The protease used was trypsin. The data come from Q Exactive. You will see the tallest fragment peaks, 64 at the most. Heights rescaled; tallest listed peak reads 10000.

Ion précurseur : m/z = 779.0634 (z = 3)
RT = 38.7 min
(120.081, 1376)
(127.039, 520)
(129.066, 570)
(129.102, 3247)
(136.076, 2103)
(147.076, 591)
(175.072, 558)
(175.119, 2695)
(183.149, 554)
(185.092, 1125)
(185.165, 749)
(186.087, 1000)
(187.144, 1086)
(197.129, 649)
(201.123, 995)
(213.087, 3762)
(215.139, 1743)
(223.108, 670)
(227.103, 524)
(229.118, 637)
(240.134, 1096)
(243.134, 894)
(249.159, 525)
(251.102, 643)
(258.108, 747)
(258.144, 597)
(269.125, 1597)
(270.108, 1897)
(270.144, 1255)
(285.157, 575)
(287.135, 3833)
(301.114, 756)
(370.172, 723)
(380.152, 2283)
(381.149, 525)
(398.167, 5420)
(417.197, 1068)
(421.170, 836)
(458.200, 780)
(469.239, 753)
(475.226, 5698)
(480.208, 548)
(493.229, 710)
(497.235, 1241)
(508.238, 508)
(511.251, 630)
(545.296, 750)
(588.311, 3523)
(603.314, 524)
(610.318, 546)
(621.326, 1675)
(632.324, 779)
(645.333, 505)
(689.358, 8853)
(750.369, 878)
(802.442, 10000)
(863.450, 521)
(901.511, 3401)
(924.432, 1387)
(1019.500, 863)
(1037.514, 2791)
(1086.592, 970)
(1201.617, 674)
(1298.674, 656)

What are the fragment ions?
136.08 = immonium Y, 147.08 = a2, 175.07 = b2, 175.12 = y1, 185.09 = PD-28 internal, 186.09 = GQ internal, 187.14 = IT-28 internal, 197.13 = IT-18 internal, 201.12 = SL internal, 213.09 = PD internal, 215.14 = IT internal, 223.11 = SY-28 internal, 240.13 = EK-18 internal, 243.13 = LE internal, 251.10 = SY internal, 258.14 = EK internal, 270.11 = PDG internal, 270.14 = b3-18, 285.16 = GQV internal, 287.14 = y2-17, 301.11 = DGQ internal, 398.17 = PDGQ internal, 417.20 = b4, 458.20 = y4-17, 475.23 = y4, 493.23 = SYEL internal, 497.24 = PDGQV internal, 508.24 = EKSY internal, 545.30 = b5, 588.31 = y5, 610.32 = PDGQVI internal, 632.32 = b6, 689.36 = y6, 802.44 = y7, 901.51 = y8, 924.43 = b8, 1019.50 = b9-18, 1037.51 = b9, 1086.59 = y10, 1201.62 = y11, 1298.67 = y12

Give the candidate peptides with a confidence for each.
{"SSLEKSYELPDGQVITIGNER": "99%"}

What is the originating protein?
Actin, gamma (AA0117_g4578, A0A177DIB4, Alternaria alternata), residues 234 to 254 (not unique: other genes encoding it, 8).

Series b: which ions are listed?
b2, b4, b5, b6, b8 and b9.